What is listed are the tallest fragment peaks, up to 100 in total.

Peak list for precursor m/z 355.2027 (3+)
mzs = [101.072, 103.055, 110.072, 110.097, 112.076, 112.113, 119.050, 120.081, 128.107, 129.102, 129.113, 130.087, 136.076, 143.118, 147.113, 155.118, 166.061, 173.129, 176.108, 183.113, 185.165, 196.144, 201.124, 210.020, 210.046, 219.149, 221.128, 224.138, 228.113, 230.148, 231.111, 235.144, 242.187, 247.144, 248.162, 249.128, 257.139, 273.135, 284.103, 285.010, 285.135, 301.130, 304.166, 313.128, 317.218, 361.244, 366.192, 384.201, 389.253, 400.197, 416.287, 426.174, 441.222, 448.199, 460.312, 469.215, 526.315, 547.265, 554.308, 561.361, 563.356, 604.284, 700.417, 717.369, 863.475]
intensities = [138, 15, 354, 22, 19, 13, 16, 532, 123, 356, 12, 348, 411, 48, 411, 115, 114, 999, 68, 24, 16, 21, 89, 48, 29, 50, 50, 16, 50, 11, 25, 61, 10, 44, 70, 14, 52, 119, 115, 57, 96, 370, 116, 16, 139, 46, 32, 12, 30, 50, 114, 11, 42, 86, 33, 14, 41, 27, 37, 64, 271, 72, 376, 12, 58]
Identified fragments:
110.072 immonium H
120.081 immonium F
129.102 y1-H2O
130.087 y1-NH3
136.076 immonium Y
147.113 y1
173.129 a2
183.113 b2-H2O
201.124 b2
219.149 internal-FV-CO
242.187 y2-H2O
247.144 internal-FV
257.139 internal-HF-CO
273.135 internal-YH-CO
285.135 internal-HF
301.130 internal-YH
304.166 internal-FVG
317.218 y3
384.201 internal-HFV
400.197 internal-VYH
416.287 y4
441.222 internal-HFVG
448.199 internal-YHF
547.265 internal-VYHF
563.356 y5
700.417 y6
863.475 y7
Top candidate: TVYHFVGIK (near certain, 99%)
Error: +0.1 ppm; Matched intensity: 77%; Bonds covered: 6 of 8; Source protein: UDP-N-acetylmuramate--L-alanine ligase (murC, P40778); Protein positions: 2-10; Taxon: Bacillus subtilis; Observed mass: 1062.586 Da; Order taken from the database: T1-V2, G7-I8

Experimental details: Organism of origin: Bacillus subtilis subsp. subtilis str. 168. Recorded for this sample: strain: 168. Proteins were digested with trypsin. Which instrument? Q Exactive.